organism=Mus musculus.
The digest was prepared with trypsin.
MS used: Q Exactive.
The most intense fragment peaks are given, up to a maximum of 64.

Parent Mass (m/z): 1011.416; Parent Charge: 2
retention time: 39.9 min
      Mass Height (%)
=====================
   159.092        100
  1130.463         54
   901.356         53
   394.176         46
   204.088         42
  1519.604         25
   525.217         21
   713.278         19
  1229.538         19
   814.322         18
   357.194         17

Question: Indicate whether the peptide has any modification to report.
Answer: Affirmative: oxidation on M4, carbamidomethylation on C6 and carbamidomethylation on C16.

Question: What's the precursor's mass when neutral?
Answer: First m/z − 1.00728, then × 2: 2020.817 Da.

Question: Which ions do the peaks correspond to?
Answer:
y3 +SC(cam)K	394.176
y4 +M	525.217
y6 +GM	713.278
y7 +T	814.322
y8 +S	901.356
y10 +TQ	1130.463
y11 +V	1229.538
b3 +GLW	357.194
W immonium	159.092

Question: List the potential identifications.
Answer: GLWM(ox)EC(cam)VTQSTGMMSC(cam)K - near certain, 99%

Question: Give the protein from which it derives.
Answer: Claudin-7 (Cldn7, Q9Z261), residues 49 to 65.

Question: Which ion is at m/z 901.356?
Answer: The m/z 901.356 peak is y8, meaning the last 8 residues (STGMMSCK), charge 1+.

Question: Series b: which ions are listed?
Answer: b3.

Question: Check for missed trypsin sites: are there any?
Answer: There are none.